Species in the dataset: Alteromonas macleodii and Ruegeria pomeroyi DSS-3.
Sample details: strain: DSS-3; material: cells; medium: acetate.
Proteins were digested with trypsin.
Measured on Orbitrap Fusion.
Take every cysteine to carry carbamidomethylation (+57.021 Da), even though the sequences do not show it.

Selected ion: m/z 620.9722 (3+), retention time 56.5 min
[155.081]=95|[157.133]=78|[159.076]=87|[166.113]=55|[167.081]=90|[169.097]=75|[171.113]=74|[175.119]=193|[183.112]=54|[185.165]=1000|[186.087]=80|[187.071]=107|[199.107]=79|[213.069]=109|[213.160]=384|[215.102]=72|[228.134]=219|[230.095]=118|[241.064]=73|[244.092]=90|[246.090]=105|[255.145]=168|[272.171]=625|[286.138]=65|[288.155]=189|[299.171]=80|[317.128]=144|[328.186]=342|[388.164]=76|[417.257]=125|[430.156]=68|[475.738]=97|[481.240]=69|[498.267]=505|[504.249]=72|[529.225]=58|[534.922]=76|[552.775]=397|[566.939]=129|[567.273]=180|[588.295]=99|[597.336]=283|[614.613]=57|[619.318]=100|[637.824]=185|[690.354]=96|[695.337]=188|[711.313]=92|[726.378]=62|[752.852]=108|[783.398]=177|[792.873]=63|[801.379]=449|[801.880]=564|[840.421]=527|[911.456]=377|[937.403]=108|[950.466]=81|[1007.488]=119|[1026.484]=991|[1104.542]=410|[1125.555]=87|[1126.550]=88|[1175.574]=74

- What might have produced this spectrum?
  AGVAANMAAPGPYASDNRK
Conf.: confident
Other candidates: none

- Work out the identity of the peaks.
  228.134  b3
299.171  b4
417.257  y3
475.738  y8++
504.249  y9++
552.775  y10++
588.295  y11++
619.318  y5
690.354  y6
950.466  y8
1007.488  y9
1104.542  y10
1175.574  y11
Apparently also in the isolation window: IVDAGGEVPEPR (2+, m/z 619.82): y1 175.119, b2 213.160, y2 272.171, b3 328.186, y4 498.267, y5 597.336, y6 726.378, y7 783.398, y8 840.421, y9 911.456, y10 1026.484, y11 1125.555